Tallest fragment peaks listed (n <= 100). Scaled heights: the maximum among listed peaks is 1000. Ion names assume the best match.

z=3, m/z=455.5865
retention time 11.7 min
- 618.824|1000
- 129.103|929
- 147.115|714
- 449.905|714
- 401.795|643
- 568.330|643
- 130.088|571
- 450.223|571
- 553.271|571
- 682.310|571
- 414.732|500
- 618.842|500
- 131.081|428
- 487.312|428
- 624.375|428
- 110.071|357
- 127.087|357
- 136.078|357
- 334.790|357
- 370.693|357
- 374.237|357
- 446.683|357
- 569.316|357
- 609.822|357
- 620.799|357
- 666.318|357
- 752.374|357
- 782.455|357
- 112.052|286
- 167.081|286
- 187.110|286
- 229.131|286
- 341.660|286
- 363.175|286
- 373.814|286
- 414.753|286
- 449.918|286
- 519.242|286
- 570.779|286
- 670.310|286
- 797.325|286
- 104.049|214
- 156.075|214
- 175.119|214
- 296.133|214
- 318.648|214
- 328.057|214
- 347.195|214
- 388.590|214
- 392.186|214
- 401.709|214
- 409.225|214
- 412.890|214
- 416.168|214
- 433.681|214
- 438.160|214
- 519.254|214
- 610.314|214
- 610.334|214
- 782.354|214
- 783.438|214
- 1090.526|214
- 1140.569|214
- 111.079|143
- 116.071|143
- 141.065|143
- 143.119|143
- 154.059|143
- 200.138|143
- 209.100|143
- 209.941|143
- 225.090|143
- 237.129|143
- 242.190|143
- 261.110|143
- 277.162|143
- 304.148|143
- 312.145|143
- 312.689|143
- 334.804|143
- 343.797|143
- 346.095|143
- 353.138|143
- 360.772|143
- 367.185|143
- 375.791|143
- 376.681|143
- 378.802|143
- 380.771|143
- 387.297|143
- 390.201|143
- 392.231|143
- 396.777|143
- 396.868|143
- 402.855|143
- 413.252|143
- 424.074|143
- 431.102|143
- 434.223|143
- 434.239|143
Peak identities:
618.824,y11²⁺
129.103,y1-H2O
147.115,y1
449.905,p-NH3³⁺
130.088,y1-NH3
553.271,b10²⁺
624.375,y5
110.071,H immonium
374.237,y3
609.822,b11²⁺
782.455,y7
670.310,b6
296.133,int. SAH
610.314,y11-NH3²⁺
312.689,y5²⁺
Top hit: KPNDQSAHINLK
P(correct): 0.95
Mods: none
Calculated monoisotopic mass: 1363.7208 Da
Mass error: +12.3 ppm
Bond coverage: 7 of 11
Neutral mass: 1363.738 Da

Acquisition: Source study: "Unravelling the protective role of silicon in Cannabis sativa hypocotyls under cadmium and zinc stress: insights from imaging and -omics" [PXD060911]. Sample species: Cannabis sativa. Sample conditions: material: hypocotyl; treatment: cadmium + silicon. The sample was digested using trypsin. Setup: TripleTOF 6600, CID.